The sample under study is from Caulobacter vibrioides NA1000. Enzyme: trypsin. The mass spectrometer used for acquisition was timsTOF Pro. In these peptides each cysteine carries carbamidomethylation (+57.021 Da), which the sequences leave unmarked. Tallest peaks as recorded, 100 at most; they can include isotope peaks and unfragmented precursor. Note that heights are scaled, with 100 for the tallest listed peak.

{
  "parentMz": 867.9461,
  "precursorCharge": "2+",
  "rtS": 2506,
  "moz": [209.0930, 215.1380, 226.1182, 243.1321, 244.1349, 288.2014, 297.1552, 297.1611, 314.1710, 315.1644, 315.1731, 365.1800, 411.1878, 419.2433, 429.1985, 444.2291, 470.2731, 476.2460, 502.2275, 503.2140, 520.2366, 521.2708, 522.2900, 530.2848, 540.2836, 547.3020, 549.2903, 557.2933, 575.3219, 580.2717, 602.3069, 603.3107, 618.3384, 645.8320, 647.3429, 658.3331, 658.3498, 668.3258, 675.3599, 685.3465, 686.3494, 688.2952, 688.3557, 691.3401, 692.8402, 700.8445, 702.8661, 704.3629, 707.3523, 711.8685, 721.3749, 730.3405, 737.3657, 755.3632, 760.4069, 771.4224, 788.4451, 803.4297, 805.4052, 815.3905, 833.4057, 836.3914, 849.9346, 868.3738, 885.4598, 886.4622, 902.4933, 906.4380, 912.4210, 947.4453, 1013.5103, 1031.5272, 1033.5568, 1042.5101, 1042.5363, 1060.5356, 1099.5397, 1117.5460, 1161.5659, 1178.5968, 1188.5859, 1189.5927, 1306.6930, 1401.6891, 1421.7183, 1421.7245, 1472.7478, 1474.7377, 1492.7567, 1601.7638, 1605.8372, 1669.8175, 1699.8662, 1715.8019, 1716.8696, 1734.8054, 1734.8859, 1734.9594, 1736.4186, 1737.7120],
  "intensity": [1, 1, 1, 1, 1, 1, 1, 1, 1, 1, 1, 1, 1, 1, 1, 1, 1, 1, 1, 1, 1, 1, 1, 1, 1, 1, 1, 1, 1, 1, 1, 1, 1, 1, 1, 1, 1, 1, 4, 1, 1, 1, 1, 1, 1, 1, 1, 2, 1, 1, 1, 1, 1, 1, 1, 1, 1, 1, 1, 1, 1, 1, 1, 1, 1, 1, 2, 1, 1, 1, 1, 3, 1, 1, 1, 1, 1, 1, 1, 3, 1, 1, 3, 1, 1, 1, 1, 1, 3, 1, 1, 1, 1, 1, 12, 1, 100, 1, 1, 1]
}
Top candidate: ELADKFENLGAQMIR
Estimated probability: 99%
Competing matches: nothing close
PTMs: none; Theoretical neutral mass: 1733.8771 Da; Error: +0.3 ppm; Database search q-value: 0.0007; Source protein: Chaperonin GroEL (groEL, B8H163); Location: 61-75; Residues the ladder does not order: I14-R15
Annotation: 288.2014 = y2; 419.2433 = y3; 547.3020 = y4; 618.3384 = y5; 675.3599 = y6; 788.4451 = y7; 902.4933 = y8; 1031.5272 = y9; 1178.5968 = y10; 1306.6930 = y11; 1421.7245 = y12; 1492.7567 = y13; 1605.8372 = y14; 803.4297 = y14²⁺; 243.1321 = b2; 314.1710 = b3; 429.1985 = b4; 557.2933 = b5; 704.3629 = b6; 833.4057 = b7; 947.4453 = b8; 1060.5356 = b9; 1117.5460 = b10; 1188.5859 = b11; 658.3331 = y6-NH3; 771.4224 = y7-NH3; 885.4598 = y8-NH3; 1013.5103 = y9-H2O; 1161.5659 = y10-NH3; 1474.7377 = y13-H2O; 411.1878 = b4-H2O; 815.3905 = b7-H2O; 1042.5101 = b9-H2O; 1099.5397 = b10-H2O; 215.1380 = a2; 805.4052 = a7; 1734.8859 = p; 1189.5927 = b11 iso1